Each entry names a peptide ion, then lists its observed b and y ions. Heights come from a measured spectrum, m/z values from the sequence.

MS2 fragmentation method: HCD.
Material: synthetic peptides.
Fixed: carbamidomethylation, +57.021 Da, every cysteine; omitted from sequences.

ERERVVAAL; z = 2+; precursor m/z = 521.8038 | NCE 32
132.1019  28 [y1],
203.1390  30 [y2],
274.1761  5 [y3],
286.1510  20 [b2],
335.6852  6 [b5^2],
373.2445  1 [y4],
385.2194  11 [b6^2],
415.1936  7 [b3],
420.7379  21 [b7^2],
456.2565  55 [b8^2],
457.2825  100 [y8^2],
571.2947  2 [b4],
628.4141  10 [y6],
757.4567  14 [y7]

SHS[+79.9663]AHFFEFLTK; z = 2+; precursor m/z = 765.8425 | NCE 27
147.1128  26 [y1],
225.0982  100 [b2],
248.1605  54 [y2],
361.2445  17 [y3],
392.0966  9 [b3],
463.1337  5 [b4],
508.3130  25 [y4],
512.1896  12 [b8^2],
570.2979  8 [y9^2],
585.7239  24 [b9^2],
600.1926  12 [b5],
637.3555  9 [y5],
642.2659  9 [b10^2],
653.7970  20 [y10^2],
692.7897  11 [b11^2],
747.2610  8 [b6],
784.4240  21 [y6],
894.3294  6 [b7],
931.4924  38 [y7],
1023.3720  10 [b8],
1068.5513  38 [y8],
1139.5884  80 [y9],
1170.4404  9 [b9],
1283.5245  14 [b10],
1306.5868  27 [y10]

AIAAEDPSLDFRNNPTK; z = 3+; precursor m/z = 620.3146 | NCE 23
185.1284  17 [b2],
256.1656  7 [b3],
327.2027  2 [b4],
438.7379  1 [y7^2],
644.8359  16 [y11^2],
702.3493  8 [y12^2],
757.8654  1 [b14^2],
766.8706  16 [y13^2],
802.3892  24 [y14^2],
837.9077  100 [y15^2]

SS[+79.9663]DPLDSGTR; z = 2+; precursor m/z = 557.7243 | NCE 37
175.1190  10 [y1],
255.0377  2 [b2],
276.1666  2 [y2],
333.1881  9 [y3],
373.1956  38 [y7^2],
420.2201  67 [y4],
535.2471  76 [y5],
648.3311  47 [y6],
745.3839  100 [y7],
860.4108  3 [y8]

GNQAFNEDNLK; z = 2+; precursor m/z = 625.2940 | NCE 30
147.1128  18 [y1],
172.0717  23 [b2],
260.1969  7 [y2],
300.1302  40 [b3],
371.1674  21 [b4],
374.2398  14 [y3],
440.2140  4 [y7^2],
489.2667  19 [y4],
518.2358  2 [b5],
539.7618  3 [y9^2],
618.3093  22 [y5],
732.3522  63 [y6],
879.4207  100 [y7],
950.4578  68 [y8],
1078.5164  8 [y9]

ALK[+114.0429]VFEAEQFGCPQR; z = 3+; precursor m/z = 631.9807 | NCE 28
175.1190  9 [y1],
185.1284  9 [b2],
200.6188  5 [y3^2],
280.6341  4 [y4^2],
303.1775  2 [y2],
382.6790  9 [y6^2],
400.2303  49 [y3],
401.7265  2 [b6^2],
427.2664  19 [b3],
437.2451  3 [b7^2],
446.7083  4 [y7^2],
501.7664  5 [b8^2],
526.3348  12 [b4],
560.2609  19 [y4],
565.7957  2 [b9^2],
617.2824  100 [y5],
673.4032  9 [b5],
684.8037  2 [y11^2],
764.3508  75 [y6],
802.4457  14 [b6],
855.4069  10 [y13^2],
873.4828  16 [b7],
892.4094  28 [y7],
1002.5255  11 [b8],
1021.4520  6 [y8],
1092.4891  5 [y9],
1130.5841  10 [b9],
1221.5317  2 [y10],
1368.6001  3 [y11]

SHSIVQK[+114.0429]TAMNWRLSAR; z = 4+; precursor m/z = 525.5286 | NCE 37
175.1190  25 [y1],
225.0982  44 [b2],
312.1302  19 [b3],
425.2143  24 [b4],
446.2722  8 [y4],
451.7514  6 [y7^2],
517.2716  22 [y8^2],
524.2827  16 [b5],
552.7902  58 [y9^2],
603.3140  100 [y10^2],
652.3413  9 [b6],
724.3830  19 [y11^2],
788.4123  7 [y12^2],
827.4175  4 [b13^2],
837.9465  4 [y13^2]

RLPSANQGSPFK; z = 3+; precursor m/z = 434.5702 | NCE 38
147.1128  41 [y1],
196.1206  4 [y3^2],
270.1924  100 [b2],
294.1812  43 [y2],
320.1823  1 [b6^2],
367.2452  1 [b3],
384.2116  1 [b7^2],
391.2340  88 [y3],
454.2773  87 [b4],
478.2660  15 [y4],
525.3143  55 [b5],
535.2875  26 [y5],
639.3573  26 [b6],
663.3461  5 [y6],
777.3890  3 [y7]